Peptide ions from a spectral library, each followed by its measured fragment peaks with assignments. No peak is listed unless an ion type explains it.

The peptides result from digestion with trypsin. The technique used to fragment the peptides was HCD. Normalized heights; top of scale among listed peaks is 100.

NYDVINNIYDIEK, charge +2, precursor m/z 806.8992
200.140 : 9 [int IN-CO]
228.133 : 17 [int IN]
229.094 : 10 [int NN]
250.119 : 100 [a2]
258.147 : 15 [y2-H2O]
261.087 : 20 [b2-NH3]
276.157 : 12 [y2]
278.114 : 99 [b2]
342.178 : 21 [int INN]
376.116 : 10 [b3-NH3]
389.241 : 11 [y3]
392.185 : 6 [int IYD]
393.142 : 74 [b3]
492.206 : 16 [b4]
504.270 : 21 [y4]
667.332 : 32 [y5]
780.414 : 11 [y6]
894.459 : 13 [y7]
991.482 : 8 [y8-NH3]
1008.497 : 47 [y8]
1104.563 : 6 [y9-NH3]
1121.582 : 45 [y9]
1220.649 : 13 [y10]
1335.683 : 34 [y11]
Est. probability: 0.99